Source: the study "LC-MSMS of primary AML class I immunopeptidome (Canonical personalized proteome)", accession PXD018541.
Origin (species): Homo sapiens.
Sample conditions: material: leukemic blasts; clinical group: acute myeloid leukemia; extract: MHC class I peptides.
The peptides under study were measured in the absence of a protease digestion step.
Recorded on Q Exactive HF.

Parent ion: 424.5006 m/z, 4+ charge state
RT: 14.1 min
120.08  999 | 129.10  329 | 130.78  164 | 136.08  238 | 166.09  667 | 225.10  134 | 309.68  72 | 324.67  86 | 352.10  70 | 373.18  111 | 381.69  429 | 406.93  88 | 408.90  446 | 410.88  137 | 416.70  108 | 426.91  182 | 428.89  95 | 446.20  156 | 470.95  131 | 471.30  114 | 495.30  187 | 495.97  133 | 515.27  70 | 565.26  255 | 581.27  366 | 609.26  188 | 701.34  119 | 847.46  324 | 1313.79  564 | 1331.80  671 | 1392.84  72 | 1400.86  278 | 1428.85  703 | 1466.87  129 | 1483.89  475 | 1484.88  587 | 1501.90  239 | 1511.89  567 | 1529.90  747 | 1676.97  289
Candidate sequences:
1. HSHKKKKIRTSPTF: 90%
Formula: C76H127N25O19
Calculated monoisotopic mass: 1693.9740 Da
Bond coverage: 5 of 13
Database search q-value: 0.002
From protein: Large ribosomal subunit protein uL23 (RPL23A, P62750)
Organism: Homo sapiens
Order taken from the database: H1-S2, H3-K5, K6-S11
Peak assignments: 120.08 (immonium F), 1529.90 (b13), 1428.85 (b12), 1331.80 (b11), 166.09 (y1), 1511.89 (b13-H2O), 1313.79 (b11-H2O), 1400.86 (a12), 1501.90 (a13), 225.10 (b2), 309.68 (b5 2+)